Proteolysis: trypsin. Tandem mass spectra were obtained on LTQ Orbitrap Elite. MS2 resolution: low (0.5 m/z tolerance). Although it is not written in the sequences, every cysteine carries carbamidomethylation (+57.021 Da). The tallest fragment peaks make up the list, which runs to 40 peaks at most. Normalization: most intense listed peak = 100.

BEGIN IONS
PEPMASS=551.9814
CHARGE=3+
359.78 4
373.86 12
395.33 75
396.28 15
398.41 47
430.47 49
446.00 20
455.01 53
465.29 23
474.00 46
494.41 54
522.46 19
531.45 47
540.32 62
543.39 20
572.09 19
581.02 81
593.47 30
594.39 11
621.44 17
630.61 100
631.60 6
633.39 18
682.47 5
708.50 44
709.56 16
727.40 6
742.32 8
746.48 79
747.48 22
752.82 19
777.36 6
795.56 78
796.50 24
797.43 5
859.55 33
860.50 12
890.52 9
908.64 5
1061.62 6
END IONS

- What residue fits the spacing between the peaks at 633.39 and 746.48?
  A difference of 113.09 is observed; it matches leucine or isoleucine (L/I), residue mass 113.08.

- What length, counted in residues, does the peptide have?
  Number of residues: 15.

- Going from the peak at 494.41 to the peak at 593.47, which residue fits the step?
  For a gap of 99.06, the match is valine (V), with residue mass 99.07.

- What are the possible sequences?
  {"K(+4)AQDEGLLSDVVPFK(+4)": 0.99}

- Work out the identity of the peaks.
  b12++ at 630.61, b11++ at 581.02, b7 at 746.48, y7 at 795.56, y3 at 395.33, y10++ at 540.32, y4 at 494.41, y8++ at 455.01, b8++ at 430.47, y7++ at 398.41, b10++ at 531.45, b9++ at 474.00, y6 at 708.50, b8 at 859.55, y5 at 593.47, y7 isotope at 796.50, b7 isotope at 747.48, y8-H2O++ at 446.00, b10-H2O++ at 522.46, b14++ or y14-H2O++ at 752.82, b11-H2O++ at 572.09, b6 at 633.39, b12-H2O++ at 621.44, y6 isotope at 709.56, y3 isotope at 396.28, b8 isotope at 860.50, b7++ at 373.86, y5 isotope at 594.39, b10 at 1061.62, y8 at 908.64

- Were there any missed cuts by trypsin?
  No missed sites.

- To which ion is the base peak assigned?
  What appears at m/z 630.61 is b12++, namely the first 12 residues (KAQDEGLLSDVV), charge 2+.

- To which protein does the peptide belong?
  Trifunctional enzyme subunit beta, mitochondrial (HADHB, P55084), residues 254 to 268.